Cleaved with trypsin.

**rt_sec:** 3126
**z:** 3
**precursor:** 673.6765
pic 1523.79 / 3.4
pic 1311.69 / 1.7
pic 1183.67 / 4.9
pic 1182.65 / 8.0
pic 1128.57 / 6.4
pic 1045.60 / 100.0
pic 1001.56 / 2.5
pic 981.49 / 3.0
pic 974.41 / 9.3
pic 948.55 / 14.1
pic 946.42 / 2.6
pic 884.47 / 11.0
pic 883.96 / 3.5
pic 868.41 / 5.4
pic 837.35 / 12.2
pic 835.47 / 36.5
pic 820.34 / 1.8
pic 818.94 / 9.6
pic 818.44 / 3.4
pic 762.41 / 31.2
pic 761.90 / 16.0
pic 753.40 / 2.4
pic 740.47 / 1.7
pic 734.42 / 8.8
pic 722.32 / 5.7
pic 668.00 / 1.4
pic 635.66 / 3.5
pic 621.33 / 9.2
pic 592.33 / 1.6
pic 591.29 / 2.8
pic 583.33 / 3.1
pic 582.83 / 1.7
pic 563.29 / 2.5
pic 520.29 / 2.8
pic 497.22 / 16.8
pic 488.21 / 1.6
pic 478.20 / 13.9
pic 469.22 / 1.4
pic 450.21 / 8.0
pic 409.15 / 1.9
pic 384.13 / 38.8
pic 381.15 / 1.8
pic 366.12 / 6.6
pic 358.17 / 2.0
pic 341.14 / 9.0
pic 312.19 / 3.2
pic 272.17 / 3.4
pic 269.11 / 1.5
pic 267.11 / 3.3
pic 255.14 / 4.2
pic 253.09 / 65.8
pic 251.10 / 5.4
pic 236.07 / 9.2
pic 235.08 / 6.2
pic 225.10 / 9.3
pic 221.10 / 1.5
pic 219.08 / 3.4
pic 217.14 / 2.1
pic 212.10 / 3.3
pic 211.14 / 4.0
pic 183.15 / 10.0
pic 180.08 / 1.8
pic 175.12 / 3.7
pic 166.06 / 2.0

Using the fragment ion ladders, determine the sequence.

Since the precursor at m/z 673.6765 has charge 3+, its neutral mass is 2018.008 Da.

y series, C-terminal end first, starting from the mass of water plus a proton (19.018):
y1 175.12: +156.10 = R
y2 272.17: +97.05 = P
y4 520.29: +248.12 = a gap (could be F + T, in either order)
y5 621.33: +101.04 = T
y6 734.42: +113.09 = L/I
y7 835.47: +101.05 = T
y8 948.55: +113.08 = L/I
y9 1045.60: +97.05 = P
y10 1182.65: +137.05 = H
y11 1311.69: +129.04 = E
From the last y ion to the intact peptide (MH+): 707.32 = a stretch that the mass alone does not identify

Take a proton (1.007) as the start and read the b series from the N-terminus:
b2 253.09: +252.08 = a gap (could be D + H, in either order)
b3 384.13: +131.04 = M
b4 497.22: +113.09 = L/I
b? 837.35: +340.13 = a stretch that the mass alone does not identify
b? 974.41: +137.06 = H

From b 497.22, y 1311.69 and the neutral mass: 211.11 = a gap (could be N + P, in either order)

Result: <gap 252.08>ML<gap 211.11>EHPLTLT<gap 248.12>PR, incomplete where a mass is shown. L stands for leucine or isoleucine, which have the same mass.

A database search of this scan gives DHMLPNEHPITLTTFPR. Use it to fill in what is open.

The gap of 252.08 is DH, calculated 252.086.
The gap of 211.11 is PN, calculated 211.096.
The gap of 248.12 is TF, calculated 248.116.
Total: 2018.004 Da calculated, 2018.008 Da from the precursor.

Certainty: 0.99
Assigned peaks: 175.12 -> y1, 183.15 -> internal-LP-CO, 211.14 -> internal-LP, 212.10 -> internal-PN, 225.10 -> a2, 235.08 -> b2-H2O, 253.09 -> b2, 255.14 -> y2-NH3, 267.11 -> internal-EH, 269.11 -> internal-HM, 272.17 -> y2, 312.19 -> internal-PIT, 341.14 -> internal-PNE, 366.12 -> b3-H2O, 381.15 -> internal-NEH, 384.13 -> b3, 469.22 -> a4, 478.20 -> internal-PNEH, 497.22 -> b4, 520.29 -> y4, 582.83 -> y10-H2O²⁺, 621.33 -> y5, 668.00 -> precursor-NH3³⁺, 734.42 -> y6, 753.40 -> y13-NH3²⁺, 761.90 -> y13²⁺, 818.44 -> y14²⁺, 835.47 -> y7, 837.35 -> b7, 883.96 -> y15²⁺, 946.42 -> a8, 948.55 -> y8, 974.41 -> b8, 1045.60 -> y9, 1182.65 -> y10, 1311.69 -> y11